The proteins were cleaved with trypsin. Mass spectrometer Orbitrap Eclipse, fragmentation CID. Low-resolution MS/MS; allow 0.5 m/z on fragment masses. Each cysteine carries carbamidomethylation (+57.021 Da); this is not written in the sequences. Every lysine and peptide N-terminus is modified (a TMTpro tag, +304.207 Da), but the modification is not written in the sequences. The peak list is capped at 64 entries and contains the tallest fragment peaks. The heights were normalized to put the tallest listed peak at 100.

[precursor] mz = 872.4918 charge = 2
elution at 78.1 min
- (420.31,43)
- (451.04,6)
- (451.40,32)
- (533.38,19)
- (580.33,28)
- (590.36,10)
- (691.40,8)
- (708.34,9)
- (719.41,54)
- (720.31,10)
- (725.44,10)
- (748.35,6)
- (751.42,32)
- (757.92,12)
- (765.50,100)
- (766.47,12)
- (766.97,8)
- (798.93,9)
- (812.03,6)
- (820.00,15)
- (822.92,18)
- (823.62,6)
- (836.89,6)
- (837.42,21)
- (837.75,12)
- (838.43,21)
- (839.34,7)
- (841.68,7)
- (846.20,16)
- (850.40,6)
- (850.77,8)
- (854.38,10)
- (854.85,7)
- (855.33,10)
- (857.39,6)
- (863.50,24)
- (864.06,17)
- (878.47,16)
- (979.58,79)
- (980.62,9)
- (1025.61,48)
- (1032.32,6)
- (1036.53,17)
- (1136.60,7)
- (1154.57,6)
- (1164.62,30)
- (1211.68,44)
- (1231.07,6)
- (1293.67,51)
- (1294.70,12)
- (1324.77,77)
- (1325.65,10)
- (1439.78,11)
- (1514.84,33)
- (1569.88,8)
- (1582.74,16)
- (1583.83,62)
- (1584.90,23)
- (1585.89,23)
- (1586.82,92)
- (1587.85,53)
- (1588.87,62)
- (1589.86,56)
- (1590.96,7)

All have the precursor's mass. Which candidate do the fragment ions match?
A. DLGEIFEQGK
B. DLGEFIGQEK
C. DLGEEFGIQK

DLGEFIGQEK, choice B. Tally of matched b and y ions: 12 for A, 17 for B and 10 for C.

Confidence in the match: 99%
Identified fragments: 765.50 y4+, 979.58 b6+, 1324.77 y9+, 719.41 b4+, 1293.67 b9+, 1025.61 y6+, 1211.68 y8+, 420.31 b1+, 451.40 y1+, 1164.62 b8+, 580.33 y2+, 863.50 precursor-H2O++, 533.38 b2+, 1036.53 b7+, 878.47 y5+, 1294.70 b9+ iso1, 766.47 y4+ iso1, 590.36 b3+, 720.31 b4+ iso1, 1325.65 y9+ iso1, 980.62 b6+ iso1, 708.34 y3+, 1154.57 y7+, 748.35 y4-NH3+